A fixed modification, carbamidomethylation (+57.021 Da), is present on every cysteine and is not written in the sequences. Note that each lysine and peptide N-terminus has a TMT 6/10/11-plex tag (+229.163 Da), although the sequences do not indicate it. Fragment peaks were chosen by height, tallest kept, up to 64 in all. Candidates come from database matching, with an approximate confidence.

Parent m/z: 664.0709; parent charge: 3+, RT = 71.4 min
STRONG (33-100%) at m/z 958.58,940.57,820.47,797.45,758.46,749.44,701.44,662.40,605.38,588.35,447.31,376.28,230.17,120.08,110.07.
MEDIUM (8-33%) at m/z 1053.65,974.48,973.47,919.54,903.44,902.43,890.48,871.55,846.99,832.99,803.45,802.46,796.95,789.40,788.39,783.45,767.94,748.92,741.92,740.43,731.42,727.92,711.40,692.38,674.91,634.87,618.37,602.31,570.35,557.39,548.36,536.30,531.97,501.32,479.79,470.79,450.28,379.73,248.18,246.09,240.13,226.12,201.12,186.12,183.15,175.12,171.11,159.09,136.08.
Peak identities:
LG internal 171.11
SL internal 201.12
tag ion 230.17
y1 376.28
y2 447.31
b3 501.32
y3 548.36
b4-H2O 570.35
b4 588.35
y4 605.38
y5 662.40
b5 701.44
y6-H2O 731.42
y6 749.44
b6 758.46
y7-H2O 802.46
y7-NH3 803.45
y7 820.47
b7 871.55
y8 919.54
b8-H2O 940.57
b8 958.58
b9-H2O 1053.65
Top candidate: SLASLGLSLVASGGTAK - 0.99
Chemical formula: C82[13C]8H158N20[15N]2O27
Precursor mass error: +1.6 ppm
Share of listed intensity explained: 50%
Cleavages seen: 14 of 16
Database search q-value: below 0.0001

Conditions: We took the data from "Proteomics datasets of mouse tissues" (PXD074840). Species: Mus musculus. Sample details: strain: C57BL/6N; sex: male and female mixed in TMT set. For digestion, trypsin was used. Peptides were fragmented with HCD and the spectra were recorded on Orbitrap Exploris 240.